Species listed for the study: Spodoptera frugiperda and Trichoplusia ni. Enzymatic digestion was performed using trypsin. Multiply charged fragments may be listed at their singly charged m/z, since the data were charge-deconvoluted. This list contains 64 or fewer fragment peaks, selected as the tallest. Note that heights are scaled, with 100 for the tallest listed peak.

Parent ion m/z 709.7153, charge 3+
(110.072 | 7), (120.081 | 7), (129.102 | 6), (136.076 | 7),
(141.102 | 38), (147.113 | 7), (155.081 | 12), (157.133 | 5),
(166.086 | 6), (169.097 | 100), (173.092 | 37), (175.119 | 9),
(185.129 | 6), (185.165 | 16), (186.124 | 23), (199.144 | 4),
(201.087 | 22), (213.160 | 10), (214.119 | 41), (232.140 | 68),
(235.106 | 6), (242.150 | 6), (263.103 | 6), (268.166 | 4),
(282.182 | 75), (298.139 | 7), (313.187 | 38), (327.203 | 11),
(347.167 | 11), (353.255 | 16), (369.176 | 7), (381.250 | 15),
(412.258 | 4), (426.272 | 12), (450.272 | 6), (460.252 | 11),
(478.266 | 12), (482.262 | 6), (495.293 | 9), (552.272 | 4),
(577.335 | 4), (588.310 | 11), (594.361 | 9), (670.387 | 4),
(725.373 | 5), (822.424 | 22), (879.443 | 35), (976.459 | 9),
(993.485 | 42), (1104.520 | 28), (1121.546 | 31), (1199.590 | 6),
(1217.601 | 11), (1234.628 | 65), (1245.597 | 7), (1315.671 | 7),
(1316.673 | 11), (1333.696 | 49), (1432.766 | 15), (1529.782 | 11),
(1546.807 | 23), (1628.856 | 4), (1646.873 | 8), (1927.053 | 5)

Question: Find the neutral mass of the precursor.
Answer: 2126.124 Da. Working: subtract the proton mass 1.00728 from the m/z, then multiply by 3.

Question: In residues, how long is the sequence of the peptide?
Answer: Length: 20 residues.

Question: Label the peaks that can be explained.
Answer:
- 175.119: y1
- 232.140: y2
- 347.167: y3
- 460.252: y4
- 588.310: y5
- 725.373: y6
- 822.424: y7
- 879.443: y8
- 993.485: y9
- 1121.546: y10
- 1234.628: y11
- 1333.696: y12
- 1432.766: y13
- 1546.807: y14
- 1927.053: y18
- 201.087: b2
- 298.139: b3
- 369.176: b4
- 482.262: b5
- 976.459: y9-NH3
- 1104.520: y10-NH3
- 552.272: y10-H2O²⁺
- 1217.601: y11-NH3
- 1316.673: y12-NH3
- 1529.782: y14-NH3
- 1628.856: y15-NH3
- 173.092: a2
- 141.102: int(PA-CO)
- 155.081: int(GP)
- 157.133: int(AL-CO)
- 169.097: int(PA)
- 185.129: int(AL)
- 185.165: int(LV-CO)
- 186.124: int(VN-CO)
- 199.144: int(VV)
- 213.160: int(LV)
- 214.119: int(VN)
- 242.150: int(LQ)
- 282.182: int(PAL)
- 313.187: int(VNV)
- 327.203: int(LVN)
- 381.250: int(PALV)
- 412.258: int(VNVV)
- 426.272: int(LVNV)
- 495.293: int(PALVN)
- 594.361: int(PALVNV)
- 110.072: H immonium

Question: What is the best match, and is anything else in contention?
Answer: AEPALVNVVLQNGPHQLDGR (0.99)

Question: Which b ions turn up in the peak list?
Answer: b2, b3, b4 and b5.

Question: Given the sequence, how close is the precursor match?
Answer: m/z (calc) = 709.7150; error = +0.4 ppm.